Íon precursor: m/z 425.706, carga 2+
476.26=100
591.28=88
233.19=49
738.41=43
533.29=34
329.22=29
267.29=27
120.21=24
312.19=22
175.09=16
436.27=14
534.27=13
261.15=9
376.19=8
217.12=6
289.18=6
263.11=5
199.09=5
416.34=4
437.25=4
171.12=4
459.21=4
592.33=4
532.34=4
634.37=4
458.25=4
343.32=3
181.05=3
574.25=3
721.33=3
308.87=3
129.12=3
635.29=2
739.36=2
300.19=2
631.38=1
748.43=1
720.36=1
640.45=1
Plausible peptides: {"ESTPFNR": "99%"}
Matched intensity: 28%
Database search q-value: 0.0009
From protein: LIM domain and actin-binding protein 1 (Lima1, Q9ERG0)
Protein's organism: Mus musculus
Residues whose order the peaks leave open: none
Fragment assignments: 120.21 = Imm-F, 175.09 = y1, 199.09 = b2-18, 217.12 = b2, 267.29 = y4^2+, 289.18 = y2, 300.19 = b3-18, 436.27 = y3, 437.25 = y3 iso1, 533.29 = y4, 534.27 = y4 iso1, 634.37 = y5, 721.33 = y6

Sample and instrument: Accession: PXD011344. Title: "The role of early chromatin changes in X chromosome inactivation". The biological source of the sample is Mus musculus. Recorded for this sample: strain: TX1072 female embryonic stem cell line or derived clone; material: embryonic stem cell nuclear extract; extract: anti-FLAG immunoprecipitation, on-bead digest. Cleavage enzyme: trypsin. Spectra were acquired by HCD fragmentation; the instrument was Orbitrap Fusion. Fragment masses are of low resolution, good to about 0.5 m/z.